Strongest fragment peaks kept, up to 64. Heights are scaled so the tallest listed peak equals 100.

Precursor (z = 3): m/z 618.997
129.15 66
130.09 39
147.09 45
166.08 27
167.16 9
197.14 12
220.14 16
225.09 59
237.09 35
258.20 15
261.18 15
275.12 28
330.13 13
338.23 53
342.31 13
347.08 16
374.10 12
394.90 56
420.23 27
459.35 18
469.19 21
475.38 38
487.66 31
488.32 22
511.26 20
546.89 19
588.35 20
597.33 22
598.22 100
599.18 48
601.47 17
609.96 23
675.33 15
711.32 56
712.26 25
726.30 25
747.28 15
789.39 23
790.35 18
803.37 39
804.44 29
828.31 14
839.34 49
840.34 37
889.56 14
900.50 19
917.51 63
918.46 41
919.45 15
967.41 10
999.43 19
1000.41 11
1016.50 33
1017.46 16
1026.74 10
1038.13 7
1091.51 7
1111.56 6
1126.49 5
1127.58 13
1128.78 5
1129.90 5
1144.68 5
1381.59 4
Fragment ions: no ion series assigned
Top candidate: no reliable match

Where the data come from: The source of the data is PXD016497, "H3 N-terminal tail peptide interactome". organism=Xenopus laevis. Recorded for this sample: material: egg extract; extract: biotinylated H3.3 N-terminal tail peptide pull-down, streptavidin beads. Peptides were generated by digestion with trypsin. Spectra were acquired by HCD fragmentation; the instrument was Orbitrap Fusion. The fragment scans are low resolution (about ±0.5 m/z).